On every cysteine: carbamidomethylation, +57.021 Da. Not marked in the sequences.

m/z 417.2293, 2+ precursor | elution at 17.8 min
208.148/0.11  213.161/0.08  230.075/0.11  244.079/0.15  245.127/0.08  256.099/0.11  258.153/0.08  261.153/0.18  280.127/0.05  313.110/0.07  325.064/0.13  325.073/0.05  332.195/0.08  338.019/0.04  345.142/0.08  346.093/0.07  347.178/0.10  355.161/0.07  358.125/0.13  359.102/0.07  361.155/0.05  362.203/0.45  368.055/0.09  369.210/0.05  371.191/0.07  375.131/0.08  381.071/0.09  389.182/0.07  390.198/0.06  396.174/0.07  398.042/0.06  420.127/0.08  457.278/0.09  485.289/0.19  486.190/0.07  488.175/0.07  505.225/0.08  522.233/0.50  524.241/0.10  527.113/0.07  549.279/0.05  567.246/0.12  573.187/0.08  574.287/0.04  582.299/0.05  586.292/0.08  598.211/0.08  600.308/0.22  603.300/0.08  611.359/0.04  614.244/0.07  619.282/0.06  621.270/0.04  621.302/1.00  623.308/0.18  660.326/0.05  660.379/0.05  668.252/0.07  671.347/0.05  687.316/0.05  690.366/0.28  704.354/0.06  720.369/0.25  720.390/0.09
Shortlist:
1. LVVCTNK [very strong, 99%]
Modified residues: only the fixed ones; Formula: C35H64N10O11S; Theoretical neutral mass: 832.4477 Da; Mass error: -4.3 ppm; Intensity explained: 34%; Bond coverage: 5 of 6; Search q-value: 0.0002; Source protein: Phosphoglycolate phosphatase (gph, Q9A5Z2); Protein positions: 115-121; Organism: Caulobacter vibrioides
Fragment ions: 261.15 (y(2)), 362.20 (y(3)), 522.23 (y(4)), 621.30 (y(5)), 720.37 (y(6)), 213.16 (b(2)), 361.16 (int. VCT)

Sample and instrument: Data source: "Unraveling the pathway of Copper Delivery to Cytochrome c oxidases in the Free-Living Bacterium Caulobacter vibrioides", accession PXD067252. Organism: Caulobacter vibrioides NA1000. enzyme=trypsin. Data acquired on timsTOF Pro.